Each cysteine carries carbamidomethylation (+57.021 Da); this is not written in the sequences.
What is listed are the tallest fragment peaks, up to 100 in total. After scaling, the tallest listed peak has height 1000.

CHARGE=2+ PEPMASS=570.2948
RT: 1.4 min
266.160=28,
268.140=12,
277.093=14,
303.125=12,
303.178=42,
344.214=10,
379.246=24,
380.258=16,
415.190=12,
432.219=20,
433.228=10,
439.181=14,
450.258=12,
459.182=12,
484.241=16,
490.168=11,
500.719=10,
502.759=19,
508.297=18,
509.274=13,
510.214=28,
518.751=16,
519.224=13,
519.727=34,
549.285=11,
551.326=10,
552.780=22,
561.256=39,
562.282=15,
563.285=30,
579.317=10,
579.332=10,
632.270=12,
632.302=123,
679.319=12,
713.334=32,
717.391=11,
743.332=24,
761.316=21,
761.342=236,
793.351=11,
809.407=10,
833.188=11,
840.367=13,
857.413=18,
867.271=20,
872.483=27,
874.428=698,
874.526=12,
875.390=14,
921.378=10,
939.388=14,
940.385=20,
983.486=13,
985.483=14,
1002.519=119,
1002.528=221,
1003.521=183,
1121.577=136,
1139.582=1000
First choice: HKLEAEEQR [near certain]
Modified residues: none
Theoretical neutral mass: 1138.5731 Da
Bonds covered: 7 of 8
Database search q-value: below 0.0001
Matched peaks: 303.178 (y2), 432.219 (y3), 561.256 (y4), 632.302 (y5), 761.342 (y6), 874.428 (y7), 1002.519 (y8), 266.160 (b2), 379.246 (b3), 508.297 (b4), 579.332 (b5), 415.190 (y3-NH3), 743.332 (y6-H2O), 857.413 (y7-NH3), 985.483 (y8-NH3), 1139.582 (precursor)

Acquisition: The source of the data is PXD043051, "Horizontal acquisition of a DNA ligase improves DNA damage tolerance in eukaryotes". Organism of origin: Adineta vaga. Conditions of this sample: material: whole animal soluble protein extract. Proteolysis: trypsin. The data come from timsTOF Pro.